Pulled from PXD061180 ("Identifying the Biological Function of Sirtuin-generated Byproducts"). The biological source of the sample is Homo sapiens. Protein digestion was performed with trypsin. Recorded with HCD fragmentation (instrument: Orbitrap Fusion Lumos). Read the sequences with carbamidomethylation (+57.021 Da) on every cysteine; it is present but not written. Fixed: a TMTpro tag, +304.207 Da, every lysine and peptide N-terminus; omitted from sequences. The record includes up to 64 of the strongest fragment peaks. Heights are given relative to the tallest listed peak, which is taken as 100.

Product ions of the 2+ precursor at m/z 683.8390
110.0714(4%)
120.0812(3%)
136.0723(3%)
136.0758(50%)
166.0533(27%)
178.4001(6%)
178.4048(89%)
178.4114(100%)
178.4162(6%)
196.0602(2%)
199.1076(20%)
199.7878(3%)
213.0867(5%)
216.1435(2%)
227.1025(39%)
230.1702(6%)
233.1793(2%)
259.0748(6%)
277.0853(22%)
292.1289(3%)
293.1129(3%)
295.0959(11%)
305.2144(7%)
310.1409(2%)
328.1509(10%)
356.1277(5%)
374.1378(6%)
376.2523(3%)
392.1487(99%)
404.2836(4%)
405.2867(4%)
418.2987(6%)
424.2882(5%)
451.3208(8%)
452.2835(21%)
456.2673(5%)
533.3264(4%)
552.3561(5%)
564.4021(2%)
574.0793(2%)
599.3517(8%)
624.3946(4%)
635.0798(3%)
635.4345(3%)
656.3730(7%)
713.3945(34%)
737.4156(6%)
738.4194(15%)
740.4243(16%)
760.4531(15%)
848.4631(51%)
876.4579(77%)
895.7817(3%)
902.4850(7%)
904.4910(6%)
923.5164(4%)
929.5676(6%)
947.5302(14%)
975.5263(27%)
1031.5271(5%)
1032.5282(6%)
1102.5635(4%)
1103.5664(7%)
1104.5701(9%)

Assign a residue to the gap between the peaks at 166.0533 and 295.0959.
For a gap of 129.0426, the match is glutamate (E), with residue mass 129.0426.

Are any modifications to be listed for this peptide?
Yes. Modification entry: oxidation on M9.

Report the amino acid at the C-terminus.
M, methionine.

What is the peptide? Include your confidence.
FFGGYVPEM(+15.99) - very high

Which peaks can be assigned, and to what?
120.0812 immonium F | 136.0758 immonium Y | 166.0533 y1 | 199.1076 internal PE-CO | 227.1025 internal PE | 277.0853 y2-H2O | 295.0959 y2 | 305.2144 cleaved tag | 328.1509 y3-CH4SO | 374.1378 y3-H2O | 392.1487 y3 | 424.2882 a1 | 452.2835 b1 | 599.3517 b2 | 656.3730 b3 | 713.3945 b4 | 848.4631 a5 | 876.4579 b5 | 947.5302 a6 | 975.5263 b6

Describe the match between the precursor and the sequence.
The expected m/z is 683.8373, making the error +2.5 ppm.

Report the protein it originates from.
Methionine--tRNA ligase, cytoplasmic (MARS1, P56192), residues 664 to 672.

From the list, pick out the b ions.
b1, b2, b3, b4, b5 and b6.

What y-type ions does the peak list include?
y1, y2 and y3.